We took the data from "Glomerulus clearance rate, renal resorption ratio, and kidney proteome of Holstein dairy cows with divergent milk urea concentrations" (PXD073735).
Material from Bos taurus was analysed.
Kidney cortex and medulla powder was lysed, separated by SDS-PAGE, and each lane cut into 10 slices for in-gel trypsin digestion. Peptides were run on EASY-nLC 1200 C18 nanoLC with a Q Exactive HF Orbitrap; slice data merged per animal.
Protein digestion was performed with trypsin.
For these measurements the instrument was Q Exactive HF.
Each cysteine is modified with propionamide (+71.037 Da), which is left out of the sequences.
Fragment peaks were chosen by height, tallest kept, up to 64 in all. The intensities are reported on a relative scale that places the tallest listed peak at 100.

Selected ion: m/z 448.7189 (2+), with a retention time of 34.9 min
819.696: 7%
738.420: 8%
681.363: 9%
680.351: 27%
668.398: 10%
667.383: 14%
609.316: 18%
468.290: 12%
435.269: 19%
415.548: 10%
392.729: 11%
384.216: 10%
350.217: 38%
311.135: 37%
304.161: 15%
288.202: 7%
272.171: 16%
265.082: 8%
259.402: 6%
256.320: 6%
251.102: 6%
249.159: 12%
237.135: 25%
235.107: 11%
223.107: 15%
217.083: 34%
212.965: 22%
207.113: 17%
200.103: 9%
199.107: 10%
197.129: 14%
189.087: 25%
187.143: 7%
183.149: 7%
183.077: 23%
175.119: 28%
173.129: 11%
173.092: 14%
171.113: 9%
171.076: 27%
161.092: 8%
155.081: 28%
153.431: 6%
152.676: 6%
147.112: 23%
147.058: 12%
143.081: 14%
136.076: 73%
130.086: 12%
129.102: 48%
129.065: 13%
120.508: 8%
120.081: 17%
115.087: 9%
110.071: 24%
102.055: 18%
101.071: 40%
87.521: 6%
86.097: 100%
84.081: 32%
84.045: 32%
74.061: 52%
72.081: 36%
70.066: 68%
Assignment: TDACFIR 0.98
Mods: only the fixed ones
Formula: C38H61N11O12S
Intensity explained: 25%
Backbone bonds with an ion: 5 of 6
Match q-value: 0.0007
Protein match: 26S proteasome regulatory subunit 7 (PSMC2, Q5E9F9)
Protein's organism: Bos taurus
Observed mass: 895.423 Da
What each peak is: a1 = 74.061, L/I immonium = 86.097, F immonium = 120.081, y1 = 175.119, a2 = 189.087, b2 = 217.083, y2 = 288.202, y3 = 435.269, y4 = 609.316, y5 = 680.351